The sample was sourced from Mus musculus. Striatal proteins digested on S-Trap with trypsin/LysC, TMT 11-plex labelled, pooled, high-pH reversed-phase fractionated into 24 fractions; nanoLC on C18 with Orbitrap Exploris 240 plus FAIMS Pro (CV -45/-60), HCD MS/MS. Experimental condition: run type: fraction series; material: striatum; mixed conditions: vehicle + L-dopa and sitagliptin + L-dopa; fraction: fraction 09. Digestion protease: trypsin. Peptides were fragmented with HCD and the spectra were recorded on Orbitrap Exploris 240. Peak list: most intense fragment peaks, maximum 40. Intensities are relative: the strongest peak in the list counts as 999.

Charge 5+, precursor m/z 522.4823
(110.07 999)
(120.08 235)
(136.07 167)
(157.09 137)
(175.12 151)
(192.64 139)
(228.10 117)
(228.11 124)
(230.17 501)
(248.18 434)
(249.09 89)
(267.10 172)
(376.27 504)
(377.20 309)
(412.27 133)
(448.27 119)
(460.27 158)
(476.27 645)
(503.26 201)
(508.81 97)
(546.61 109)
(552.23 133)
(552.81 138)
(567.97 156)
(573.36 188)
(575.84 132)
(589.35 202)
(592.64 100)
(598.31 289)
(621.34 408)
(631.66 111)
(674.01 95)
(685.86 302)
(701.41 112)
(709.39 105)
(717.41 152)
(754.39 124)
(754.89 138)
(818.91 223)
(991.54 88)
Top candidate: (tmt)-M(ox)VLAGVGVEHEHLVEC(cam)ARK(tmt)
Confidence: secure, 99%
Chemical formula: C107[13C]8H192N30[15N]2O32S2 | Calculated monoisotopic mass: 2607.4031 Da | Precursor mass error: -10.7 ppm | Explained intensity: 68% | Bond coverage: 12 of 18 | Protein match: Mitochondrial-processing peptidase subunit alpha (Pmpca, Q9DC61) | Residues whose order the peaks leave open: A4-G5, G7-V8, V14-R18
Matched peaks: {"y1 +K(tmt)": 376.27, "y6": 991.54, "y7²⁺ +L": 552.81, "y8²⁺ +H": 621.34, "y9²⁺ +E": 685.86, "y10²⁺ +H": 754.39, "y10³⁺": 503.26, "y11²⁺ +E": 818.91, "y13³⁺ +GV": 598.31, "y16³⁺ +AGV": 674.01, "b1 +(tmt)-M(ox)": 377.20, "b2 +V": 476.27, "b3 +L": 589.35, "b5 +AG": 717.41, "b2-CH4SO": 412.27, "a2": 448.27, "internal-GV": 157.09, "internal-EH-H2O": 249.09, "internal-EH": 267.10, "imm H": 110.07, "whole tag": 230.17, "y10²⁺+i": 754.89}